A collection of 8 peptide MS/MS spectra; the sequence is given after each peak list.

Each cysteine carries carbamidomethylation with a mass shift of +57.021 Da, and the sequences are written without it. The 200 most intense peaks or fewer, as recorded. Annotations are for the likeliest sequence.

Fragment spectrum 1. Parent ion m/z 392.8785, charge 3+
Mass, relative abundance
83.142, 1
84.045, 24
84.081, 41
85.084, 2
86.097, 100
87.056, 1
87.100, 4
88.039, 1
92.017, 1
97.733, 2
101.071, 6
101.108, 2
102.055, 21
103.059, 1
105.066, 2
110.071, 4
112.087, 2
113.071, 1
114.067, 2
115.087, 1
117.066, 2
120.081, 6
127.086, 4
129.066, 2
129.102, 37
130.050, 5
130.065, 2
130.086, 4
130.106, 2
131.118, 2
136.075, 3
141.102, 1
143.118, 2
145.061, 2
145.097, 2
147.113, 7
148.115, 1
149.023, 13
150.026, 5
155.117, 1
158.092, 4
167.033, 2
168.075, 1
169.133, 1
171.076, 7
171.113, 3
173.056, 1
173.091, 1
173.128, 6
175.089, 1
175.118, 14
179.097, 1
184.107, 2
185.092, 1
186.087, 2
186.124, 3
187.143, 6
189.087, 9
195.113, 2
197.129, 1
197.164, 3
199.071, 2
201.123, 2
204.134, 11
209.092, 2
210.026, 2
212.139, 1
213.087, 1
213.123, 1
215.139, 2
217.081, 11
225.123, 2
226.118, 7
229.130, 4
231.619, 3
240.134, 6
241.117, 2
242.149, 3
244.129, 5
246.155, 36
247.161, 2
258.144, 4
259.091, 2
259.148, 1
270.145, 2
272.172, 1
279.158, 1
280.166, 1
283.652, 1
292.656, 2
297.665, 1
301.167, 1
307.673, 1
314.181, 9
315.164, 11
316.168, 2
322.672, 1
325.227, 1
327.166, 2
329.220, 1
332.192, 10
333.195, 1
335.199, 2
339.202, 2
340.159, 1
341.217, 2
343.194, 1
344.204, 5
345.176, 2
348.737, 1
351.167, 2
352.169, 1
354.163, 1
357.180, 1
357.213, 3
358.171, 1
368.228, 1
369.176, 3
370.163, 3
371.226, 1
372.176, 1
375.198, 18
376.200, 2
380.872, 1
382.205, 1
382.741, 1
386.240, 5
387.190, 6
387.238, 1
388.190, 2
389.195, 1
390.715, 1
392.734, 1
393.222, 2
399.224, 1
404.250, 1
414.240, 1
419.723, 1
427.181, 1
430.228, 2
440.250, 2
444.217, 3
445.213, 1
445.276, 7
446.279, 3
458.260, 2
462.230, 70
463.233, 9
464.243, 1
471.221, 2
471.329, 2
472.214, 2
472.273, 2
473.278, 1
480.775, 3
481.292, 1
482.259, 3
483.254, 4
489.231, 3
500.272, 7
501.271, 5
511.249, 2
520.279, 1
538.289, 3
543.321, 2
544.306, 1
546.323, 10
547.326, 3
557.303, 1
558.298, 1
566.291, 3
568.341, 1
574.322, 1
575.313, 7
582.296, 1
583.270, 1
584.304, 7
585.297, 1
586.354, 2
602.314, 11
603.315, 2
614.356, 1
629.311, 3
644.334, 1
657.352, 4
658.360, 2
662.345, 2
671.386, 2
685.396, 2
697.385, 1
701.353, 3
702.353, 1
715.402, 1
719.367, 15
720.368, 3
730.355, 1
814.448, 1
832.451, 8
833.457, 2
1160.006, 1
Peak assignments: 84.045 -> immonium E-H2O, 84.081 -> immonium K-NH3, 85.084 -> immonium K-NH3 M+1, 86.097 -> immonium L/I, 87.100 -> immonium L/I M+1, 88.039 -> immonium D, 101.108 -> immonium K, 102.055 -> immonium E, 103.059 -> immonium E M+1, 112.087 -> immonium R-NH3, 117.066 -> int. GS-CO, 143.118 -> int. IG-CO, 145.061 -> int. GS, 158.092 -> y(1)-NH3, 171.113 -> int. IG, 173.091 -> b(3) 2+, 173.128 -> int. SL-CO, 175.118 -> y(1), 179.097 -> y(3)-H2O 2+, 189.087 -> a(2), 199.071 -> b(2)-H2O, 201.123 -> int. SL, 217.081 -> b(2), 229.130 -> y(2)-NH3, 231.619 -> y(4) 2+, 244.129 -> int. DK, 246.155 -> y(2), 247.161 -> y(2) M+1, 258.144 -> b(5) 2+, 279.158 -> y(5)-H2O 2+, 292.656 -> b(6)-H2O 2+, 322.672 -> y(6)-H2O 2+, 327.166 -> b(3)-H2O, 345.176 -> b(3), 357.213 -> int. DKI, 358.171 -> y(3)-NH3, 371.226 -> int. IGSL, 375.198 -> y(3), 376.200 -> y(3) M+1, 386.240 -> int. KIGS, 440.250 -> b(4)-H2O, 444.217 -> y(4)-H2O, 458.260 -> b(4), 462.230 -> y(4), 463.233 -> y(4) M+1, 480.775 -> y(9) 2+, 538.289 -> y(10) 2+, 557.303 -> y(5)-H2O, 574.322 -> a(6), 575.313 -> y(5), 584.304 -> b(6)-H2O, 602.314 -> b(6), 603.315 -> b(6) M+1, 644.334 -> y(6)-H2O, 662.345 -> y(6), 697.385 -> b(7)-H2O, 701.353 -> y(7)-H2O, 702.353 -> y(7)-H2O M+1, 715.402 -> b(7), 719.367 -> y(7), 720.368 -> y(7) M+1, 832.451 -> y(8), 833.457 -> y(8) M+1
Putative IDs:
- TDKIGSLSEAR (prob. 99%)
Monoisotopic mass: 1175.6146 Da
Matched intensity: 58%
Residues the ladder does not order: none

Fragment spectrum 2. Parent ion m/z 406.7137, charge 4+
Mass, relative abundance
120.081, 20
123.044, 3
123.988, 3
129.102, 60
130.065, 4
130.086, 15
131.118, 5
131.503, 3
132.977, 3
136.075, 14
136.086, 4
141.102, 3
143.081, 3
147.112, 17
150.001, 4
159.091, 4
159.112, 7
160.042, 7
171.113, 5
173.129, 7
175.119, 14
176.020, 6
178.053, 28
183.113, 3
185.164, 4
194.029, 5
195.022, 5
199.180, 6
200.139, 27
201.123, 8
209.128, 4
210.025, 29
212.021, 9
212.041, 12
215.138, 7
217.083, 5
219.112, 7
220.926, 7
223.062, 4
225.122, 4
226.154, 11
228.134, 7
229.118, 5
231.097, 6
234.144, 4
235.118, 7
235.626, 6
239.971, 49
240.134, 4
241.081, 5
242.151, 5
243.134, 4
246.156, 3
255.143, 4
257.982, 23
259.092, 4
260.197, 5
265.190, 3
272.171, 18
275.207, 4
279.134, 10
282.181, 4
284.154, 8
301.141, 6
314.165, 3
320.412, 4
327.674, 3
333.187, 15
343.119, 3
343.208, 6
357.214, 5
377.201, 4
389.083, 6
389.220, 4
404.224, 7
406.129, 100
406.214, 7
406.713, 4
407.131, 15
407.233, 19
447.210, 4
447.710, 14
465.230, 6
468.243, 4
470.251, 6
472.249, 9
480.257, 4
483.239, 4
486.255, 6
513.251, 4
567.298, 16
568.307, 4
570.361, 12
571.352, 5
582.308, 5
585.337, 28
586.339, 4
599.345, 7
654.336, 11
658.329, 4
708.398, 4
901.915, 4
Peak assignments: 175.119 -> y(1), 215.138 -> a(2), 225.122 -> b(2)-H2O, 235.118 -> b(4)-NH3 2+, 235.626 -> y(4) 2+, 243.134 -> b(2), 246.156 -> y(2), 284.154 -> y(5) 2+, 327.674 -> y(6) 2+, 333.187 -> y(3), 406.713 -> precursor 4+, 447.710 -> y(8)-H2O 2+, 468.243 -> b(4)-H2O, 470.251 -> y(4), 486.255 -> b(4), 513.251 -> y(9) 2+, 567.298 -> y(5), 582.308 -> b(5)-NH3, 599.345 -> b(5), 654.336 -> y(6)
Putative IDs:
- LEKDLIEESPHSAR (prob. 99%)
Monoisotopic mass: 1622.8264 Da
Matched intensity: 15%
Residues the ladder does not order: L1-E2, K3-D4, I6-E8

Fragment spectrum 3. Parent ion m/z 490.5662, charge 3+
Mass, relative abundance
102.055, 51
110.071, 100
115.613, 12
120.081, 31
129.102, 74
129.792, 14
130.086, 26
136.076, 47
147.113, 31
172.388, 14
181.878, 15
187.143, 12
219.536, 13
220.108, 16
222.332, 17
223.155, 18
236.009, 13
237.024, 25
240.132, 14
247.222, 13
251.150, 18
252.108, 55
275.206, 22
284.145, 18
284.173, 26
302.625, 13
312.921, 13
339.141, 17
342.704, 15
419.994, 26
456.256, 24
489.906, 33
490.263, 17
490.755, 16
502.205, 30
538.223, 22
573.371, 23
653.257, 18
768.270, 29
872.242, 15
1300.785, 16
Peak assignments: 102.055 -> immonium E, 110.071 -> immonium H, 129.102 -> y(1)-H2O, 130.086 -> y(1)-NH3, 147.113 -> y(1), 223.155 -> a(2), 251.150 -> b(2), 275.206 -> y(2), 342.704 -> y(6)-H2O 2+, 538.223 -> b(5), 573.371 -> y(5), 653.257 -> b(6), 768.270 -> b(7)
Putative IDs:
- HLGDDDDEAVQKK (prob. 99%)
Monoisotopic mass: 1468.6794 Da
Matched intensity: 44%
Residues the ladder does not order: H1-L2, G3-D5, A9-Q11

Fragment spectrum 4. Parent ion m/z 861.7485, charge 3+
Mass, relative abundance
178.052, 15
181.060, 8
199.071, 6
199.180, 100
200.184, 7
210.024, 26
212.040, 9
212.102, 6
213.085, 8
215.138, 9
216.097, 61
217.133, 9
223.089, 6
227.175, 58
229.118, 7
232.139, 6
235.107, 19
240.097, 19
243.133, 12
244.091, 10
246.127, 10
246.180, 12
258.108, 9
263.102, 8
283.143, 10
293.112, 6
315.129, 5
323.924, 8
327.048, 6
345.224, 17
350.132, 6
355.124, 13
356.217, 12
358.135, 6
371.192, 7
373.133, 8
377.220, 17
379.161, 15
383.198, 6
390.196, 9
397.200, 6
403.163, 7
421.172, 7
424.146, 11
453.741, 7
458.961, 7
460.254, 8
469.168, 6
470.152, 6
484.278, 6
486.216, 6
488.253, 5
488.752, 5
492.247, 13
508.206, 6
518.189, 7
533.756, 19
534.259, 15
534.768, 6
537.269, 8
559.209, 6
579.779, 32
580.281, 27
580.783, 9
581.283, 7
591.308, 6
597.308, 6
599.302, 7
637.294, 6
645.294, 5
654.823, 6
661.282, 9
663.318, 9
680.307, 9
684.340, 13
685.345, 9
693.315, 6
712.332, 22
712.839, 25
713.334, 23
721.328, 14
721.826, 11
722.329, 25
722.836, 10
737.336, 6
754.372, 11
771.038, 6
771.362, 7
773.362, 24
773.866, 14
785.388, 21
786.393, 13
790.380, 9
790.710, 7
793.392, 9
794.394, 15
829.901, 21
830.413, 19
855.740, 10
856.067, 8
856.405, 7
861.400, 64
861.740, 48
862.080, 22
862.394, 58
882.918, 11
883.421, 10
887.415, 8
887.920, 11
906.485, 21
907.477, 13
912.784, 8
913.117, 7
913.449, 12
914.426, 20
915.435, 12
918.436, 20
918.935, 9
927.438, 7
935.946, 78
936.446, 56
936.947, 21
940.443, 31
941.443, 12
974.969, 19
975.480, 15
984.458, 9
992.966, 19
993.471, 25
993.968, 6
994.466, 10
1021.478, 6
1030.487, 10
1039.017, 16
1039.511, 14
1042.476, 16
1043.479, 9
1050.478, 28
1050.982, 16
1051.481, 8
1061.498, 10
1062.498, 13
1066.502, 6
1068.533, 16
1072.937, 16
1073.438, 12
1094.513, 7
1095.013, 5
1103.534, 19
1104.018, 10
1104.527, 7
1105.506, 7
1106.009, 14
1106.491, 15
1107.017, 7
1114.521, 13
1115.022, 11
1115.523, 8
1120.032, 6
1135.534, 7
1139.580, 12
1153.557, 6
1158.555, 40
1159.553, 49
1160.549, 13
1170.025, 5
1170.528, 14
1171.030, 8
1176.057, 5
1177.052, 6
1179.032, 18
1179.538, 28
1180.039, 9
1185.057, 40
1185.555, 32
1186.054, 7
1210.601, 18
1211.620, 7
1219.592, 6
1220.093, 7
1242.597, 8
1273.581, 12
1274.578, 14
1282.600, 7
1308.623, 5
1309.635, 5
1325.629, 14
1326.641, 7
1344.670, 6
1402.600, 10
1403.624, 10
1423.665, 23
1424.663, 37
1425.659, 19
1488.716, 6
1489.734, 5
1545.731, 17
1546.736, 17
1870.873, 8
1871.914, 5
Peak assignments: 199.180 -> a(2), 200.184 -> a(2) M+1, 227.175 -> b(2), 246.180 -> y(2), 258.108 -> int. DAA, 350.132 -> int. YDA, 355.124 -> int. EQD-H2O, 356.217 -> b(3), 358.135 -> int. QDN, 371.192 -> int. LEQ, 373.133 -> int. EQD, 377.220 -> y(3), 421.172 -> int. YDAA, 484.278 -> b(4), 486.216 -> int. LEQD, 492.247 -> y(4), 534.768 -> y(9) 2+, 591.308 -> y(5), 599.302 -> b(5), 661.282 -> int. PDLGYD, 663.318 -> y(12) 2+, 754.372 -> y(6), 773.362 -> y(14) 2+, 773.866 -> y(14) 2+ M+1, 829.901 -> y(15) 2+, 855.740 -> precursor-H2O 3+, 856.067 -> precursor-H2O 3+ M+1, 856.405 -> precursor-H2O 3+ M+2, 861.740 -> precursor 3+, 862.080 -> precursor 3+ M+1, 887.415 -> y(16) 2+, 887.920 -> y(16) 2+ M+1, 927.438 -> y(17)-NH3 2+, 935.946 -> y(17) 2+, 936.446 -> y(17) 2+ M+1, 936.947 -> y(17) 2+ M+2, 940.443 -> y(8), 941.443 -> y(8) M+1, 984.458 -> y(18)-NH3 2+, 992.966 -> y(18) 2+, 993.471 -> y(18) 2+ M+1, 993.968 -> y(18) 2+ M+2, 994.466 -> y(18) 2+ M+3, 1021.478 -> b(9)-NH3, 1050.478 -> y(19) 2+, 1050.982 -> y(19) 2+ M+1, 1051.481 -> y(19) 2+ M+2, 1068.533 -> y(9), 1104.018 -> b(20) 2+, 1104.527 -> b(20) 2+ M+1, 1105.506 -> y(20)-H2O 2+, 1106.009 -> y(20)-NH3 2+, 1114.521 -> y(20) 2+, 1115.022 -> y(20) 2+ M+1, 1115.523 -> y(20) 2+ M+2, 1139.580 -> y(10), 1170.025 -> y(21)-H2O 2+, 1170.528 -> y(21)-NH3 2+, 1171.030 -> y(21)-NH3 2+ M+1, 1179.032 -> y(21) 2+, 1179.538 -> y(21) 2+ M+1, 1180.039 -> y(21) 2+ M+2, 1210.601 -> y(11), 1308.623 -> y(12)-NH3, 1309.635 -> y(12)-NH3 M+1, 1325.629 -> y(12), 1326.641 -> y(12) M+1, 1488.716 -> y(13), 1545.731 -> y(14), 1546.736 -> y(14) M+1, 1870.873 -> y(17)
Putative IDs:
- LLEQDNPDLGYDAAKGEYVDMVK (prob. 99%)
Monoisotopic mass: 2582.2210 Da
Matched intensity: 40%
Residues the ladder does not order: G16-E17, V22-K23

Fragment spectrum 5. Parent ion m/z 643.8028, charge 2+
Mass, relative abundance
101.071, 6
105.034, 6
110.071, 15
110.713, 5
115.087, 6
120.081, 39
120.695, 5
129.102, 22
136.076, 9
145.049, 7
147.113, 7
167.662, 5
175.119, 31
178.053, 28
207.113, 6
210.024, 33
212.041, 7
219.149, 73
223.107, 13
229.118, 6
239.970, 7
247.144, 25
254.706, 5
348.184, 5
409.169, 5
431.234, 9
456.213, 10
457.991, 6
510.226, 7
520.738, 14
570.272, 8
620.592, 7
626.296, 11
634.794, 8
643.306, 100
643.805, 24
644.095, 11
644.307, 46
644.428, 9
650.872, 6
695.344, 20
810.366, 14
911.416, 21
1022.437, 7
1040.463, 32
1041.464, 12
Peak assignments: 120.081 -> immonium F, 136.076 -> immonium Y, 175.119 -> y(1), 219.149 -> a(2), 229.118 -> int. VE, 247.144 -> b(2), 348.184 -> y(6) 2+, 456.213 -> y(8) 2+, 510.226 -> y(4), 520.738 -> y(9) 2+, 570.272 -> y(10) 2+, 634.794 -> precursor-H2O 2+, 643.805 -> precursor 2+, 695.344 -> y(6), 810.366 -> y(7), 911.416 -> y(8), 1022.437 -> y(9)-H2O, 1040.463 -> y(9), 1041.464 -> y(9) M+1
Putative IDs:
- FVETDGKGYDR (prob. 99%)
Monoisotopic mass: 1285.5939 Da
Matched intensity: 48%
Residues the ladder does not order: G6-K7, G8-D10

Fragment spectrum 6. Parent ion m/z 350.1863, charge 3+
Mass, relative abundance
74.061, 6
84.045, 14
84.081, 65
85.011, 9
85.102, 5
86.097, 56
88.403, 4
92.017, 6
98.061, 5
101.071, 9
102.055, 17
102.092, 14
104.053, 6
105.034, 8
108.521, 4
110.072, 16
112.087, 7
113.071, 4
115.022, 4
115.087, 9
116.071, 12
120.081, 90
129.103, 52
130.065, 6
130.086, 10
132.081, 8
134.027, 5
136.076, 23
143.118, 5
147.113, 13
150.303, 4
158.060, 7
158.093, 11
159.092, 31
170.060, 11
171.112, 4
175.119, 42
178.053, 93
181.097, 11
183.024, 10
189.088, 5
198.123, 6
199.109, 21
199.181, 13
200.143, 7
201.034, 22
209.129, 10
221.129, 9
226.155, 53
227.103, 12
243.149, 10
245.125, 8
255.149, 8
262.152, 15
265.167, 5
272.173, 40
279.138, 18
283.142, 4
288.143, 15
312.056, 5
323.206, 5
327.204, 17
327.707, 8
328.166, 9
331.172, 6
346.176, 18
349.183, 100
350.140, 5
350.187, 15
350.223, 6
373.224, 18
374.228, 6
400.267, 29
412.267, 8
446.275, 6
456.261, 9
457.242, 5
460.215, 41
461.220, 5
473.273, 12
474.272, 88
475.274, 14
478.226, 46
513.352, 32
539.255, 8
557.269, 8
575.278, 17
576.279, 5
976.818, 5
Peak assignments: 74.061 -> immonium T, 84.045 -> immonium E-H2O, 84.081 -> immonium K-NH3, 102.055 -> immonium E, 112.087 -> immonium R-NH3, 120.081 -> immonium F, 158.093 -> y(1)-NH3, 175.119 -> y(1), 209.129 -> b(2)-NH3, 226.155 -> b(2), 245.125 -> y(2)-NH3, 262.152 -> y(2), 279.138 -> y(5)-H2O 2+, 288.143 -> y(5) 2+, 327.204 -> b(3), 328.166 -> int. PTF-H2O, 331.172 -> y(3)-H2O, 346.176 -> int. PTF, 350.187 -> precursor 3+, 446.275 -> a(4), 456.261 -> b(4)-H2O, 457.242 -> b(4)-NH3, 460.215 -> y(4)-H2O, 461.220 -> y(4)-H2O M+1, 474.272 -> b(4), 475.274 -> b(4) M+1, 478.226 -> y(4), 557.269 -> y(5)-H2O, 575.278 -> y(5), 576.279 -> y(5) M+1
Putative IDs:
- KPTFPESSR (prob. 99%)
Monoisotopic mass: 1047.5349 Da
Matched intensity: 44%
Residues the ladder does not order: K1-P2, E6-S7

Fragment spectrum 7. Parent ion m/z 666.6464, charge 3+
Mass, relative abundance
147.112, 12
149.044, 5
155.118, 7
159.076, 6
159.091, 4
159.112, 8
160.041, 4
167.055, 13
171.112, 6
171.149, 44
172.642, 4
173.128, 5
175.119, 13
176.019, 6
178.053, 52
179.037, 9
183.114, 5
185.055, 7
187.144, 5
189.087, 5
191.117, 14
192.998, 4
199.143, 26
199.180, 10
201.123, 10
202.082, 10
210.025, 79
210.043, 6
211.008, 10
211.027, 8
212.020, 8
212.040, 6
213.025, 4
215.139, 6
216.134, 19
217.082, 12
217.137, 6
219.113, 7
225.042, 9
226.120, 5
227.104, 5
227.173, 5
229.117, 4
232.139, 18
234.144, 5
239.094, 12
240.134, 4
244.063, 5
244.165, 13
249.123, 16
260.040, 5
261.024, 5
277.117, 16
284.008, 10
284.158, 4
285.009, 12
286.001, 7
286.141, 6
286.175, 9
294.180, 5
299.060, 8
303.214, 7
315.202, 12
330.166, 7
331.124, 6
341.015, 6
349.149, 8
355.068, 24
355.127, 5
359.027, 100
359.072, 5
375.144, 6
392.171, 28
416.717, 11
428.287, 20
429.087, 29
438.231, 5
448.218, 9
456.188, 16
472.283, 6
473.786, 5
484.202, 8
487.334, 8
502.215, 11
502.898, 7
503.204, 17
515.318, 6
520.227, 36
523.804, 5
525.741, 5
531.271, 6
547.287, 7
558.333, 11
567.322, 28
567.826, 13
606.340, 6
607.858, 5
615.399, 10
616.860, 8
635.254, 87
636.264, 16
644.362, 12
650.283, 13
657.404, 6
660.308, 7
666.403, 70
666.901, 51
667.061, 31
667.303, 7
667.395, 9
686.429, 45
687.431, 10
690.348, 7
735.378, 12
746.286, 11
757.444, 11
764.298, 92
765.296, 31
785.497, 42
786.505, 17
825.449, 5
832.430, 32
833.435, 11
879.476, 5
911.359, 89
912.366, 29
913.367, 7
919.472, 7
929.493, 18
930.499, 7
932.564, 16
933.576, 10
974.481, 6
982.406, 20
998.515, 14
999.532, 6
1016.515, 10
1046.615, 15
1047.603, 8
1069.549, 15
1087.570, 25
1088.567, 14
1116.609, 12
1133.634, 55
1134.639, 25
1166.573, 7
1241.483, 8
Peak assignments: 175.119 -> y(1), 216.134 -> b(2), 217.137 -> b(2) M+1, 232.139 -> y(2), 286.141 -> int. LGD, 315.202 -> b(3), 330.166 -> int. ISE, 331.124 -> int. GDSA, 375.144 -> y(3)-NH3, 392.171 -> y(3), 428.287 -> b(4), 456.188 -> y(7) 2+, 502.215 -> y(4)-H2O, 503.204 -> y(4)-NH3, 515.318 -> b(5), 520.227 -> y(4), 635.254 -> y(5), 644.362 -> b(6), 746.286 -> y(6)-H2O, 757.444 -> b(7), 764.298 -> y(6), 765.296 -> y(6) M+1, 911.359 -> y(7), 912.366 -> y(7) M+1, 913.367 -> y(7) M+2, 929.493 -> b(9), 930.499 -> b(9) M+1, 982.406 -> y(8), 998.515 -> b(10)-H2O, 1016.515 -> b(10), 1069.549 -> b(11)-H2O, 1087.570 -> b(11), 1088.567 -> b(11) M+1, 1241.483 -> y(11)
Putative IDs:
- SKVISELGDSAFEDQCGR (prob. 99%)
Monoisotopic mass: 1996.9160 Da
Matched intensity: 33%
Residues the ladder does not order: S1-K2, G8-D9

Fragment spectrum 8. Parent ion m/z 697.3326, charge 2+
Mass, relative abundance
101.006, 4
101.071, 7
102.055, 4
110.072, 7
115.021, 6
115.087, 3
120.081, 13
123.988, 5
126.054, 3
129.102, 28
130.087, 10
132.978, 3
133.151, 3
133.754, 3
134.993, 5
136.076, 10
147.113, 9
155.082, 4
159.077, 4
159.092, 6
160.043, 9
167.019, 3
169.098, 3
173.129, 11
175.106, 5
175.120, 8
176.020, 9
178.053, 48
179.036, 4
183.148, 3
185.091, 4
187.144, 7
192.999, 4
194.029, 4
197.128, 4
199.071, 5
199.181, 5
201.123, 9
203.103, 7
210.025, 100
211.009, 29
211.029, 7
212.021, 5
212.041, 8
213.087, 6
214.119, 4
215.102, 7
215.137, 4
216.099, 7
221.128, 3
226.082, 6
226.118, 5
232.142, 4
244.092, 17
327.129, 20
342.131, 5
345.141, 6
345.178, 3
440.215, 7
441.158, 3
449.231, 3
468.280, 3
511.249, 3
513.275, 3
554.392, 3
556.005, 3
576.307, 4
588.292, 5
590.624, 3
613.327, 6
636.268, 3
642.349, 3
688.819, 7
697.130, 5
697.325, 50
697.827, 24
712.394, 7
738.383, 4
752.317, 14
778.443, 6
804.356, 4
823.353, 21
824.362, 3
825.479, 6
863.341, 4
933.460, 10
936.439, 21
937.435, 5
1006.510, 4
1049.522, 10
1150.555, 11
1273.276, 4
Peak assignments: 102.055 -> immonium E, 175.120 -> y(1), 216.099 -> a(2), 226.082 -> b(2)-H2O, 232.142 -> y(2), 244.092 -> b(2), 327.129 -> b(3)-H2O, 345.141 -> b(3), 440.215 -> b(4)-H2O, 642.349 -> b(6), 688.819 -> precursor-NH3 2+, 752.317 -> y(6), 823.353 -> y(7), 824.362 -> y(7) M+1, 936.439 -> y(8), 937.435 -> y(8) M+1, 1049.522 -> y(9), 1150.555 -> y(10)
Putative IDs:
- NETILASCCLGR (prob. 99%)
Monoisotopic mass: 1392.6490 Da
Matched intensity: 21%
Source protein: Histone-binding protein MSI1 (MSI1, O22467)
Organism: Arabidopsis thaliana
Residues the ladder does not order: N1-E2, S7-L10

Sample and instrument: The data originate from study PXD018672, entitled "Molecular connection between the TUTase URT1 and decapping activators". Species: Arabidopsis thaliana. Cleaved with trypsin.